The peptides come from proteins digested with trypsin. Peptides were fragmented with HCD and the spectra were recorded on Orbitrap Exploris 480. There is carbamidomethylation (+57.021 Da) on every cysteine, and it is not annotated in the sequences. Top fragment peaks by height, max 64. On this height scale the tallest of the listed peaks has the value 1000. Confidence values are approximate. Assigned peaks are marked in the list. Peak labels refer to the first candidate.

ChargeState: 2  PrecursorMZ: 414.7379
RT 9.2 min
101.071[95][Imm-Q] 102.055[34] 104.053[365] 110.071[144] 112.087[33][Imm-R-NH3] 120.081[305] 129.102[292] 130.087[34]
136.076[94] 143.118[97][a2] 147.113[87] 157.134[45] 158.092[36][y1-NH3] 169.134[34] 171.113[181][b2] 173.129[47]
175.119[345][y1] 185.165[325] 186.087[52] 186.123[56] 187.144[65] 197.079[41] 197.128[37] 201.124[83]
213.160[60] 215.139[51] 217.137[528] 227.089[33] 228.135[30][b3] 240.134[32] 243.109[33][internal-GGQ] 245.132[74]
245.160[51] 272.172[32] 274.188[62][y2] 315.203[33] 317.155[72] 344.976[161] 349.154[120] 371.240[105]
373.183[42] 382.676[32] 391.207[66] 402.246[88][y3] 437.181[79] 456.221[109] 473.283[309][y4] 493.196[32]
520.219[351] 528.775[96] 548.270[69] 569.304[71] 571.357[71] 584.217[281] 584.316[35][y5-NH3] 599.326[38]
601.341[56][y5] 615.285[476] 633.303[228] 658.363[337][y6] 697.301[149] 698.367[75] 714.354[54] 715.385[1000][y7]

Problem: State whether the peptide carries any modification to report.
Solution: Nope.

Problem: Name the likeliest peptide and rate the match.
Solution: LGGQAQVR (99%)

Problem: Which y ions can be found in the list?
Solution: y1, y2, y3, y4, y5, y6 and y7.

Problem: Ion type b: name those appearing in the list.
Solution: b2 and b3.

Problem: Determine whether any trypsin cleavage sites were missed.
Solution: No, none.

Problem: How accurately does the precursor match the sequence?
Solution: The theoretical m/z is 414.7380, which gives an error of -0.1 ppm.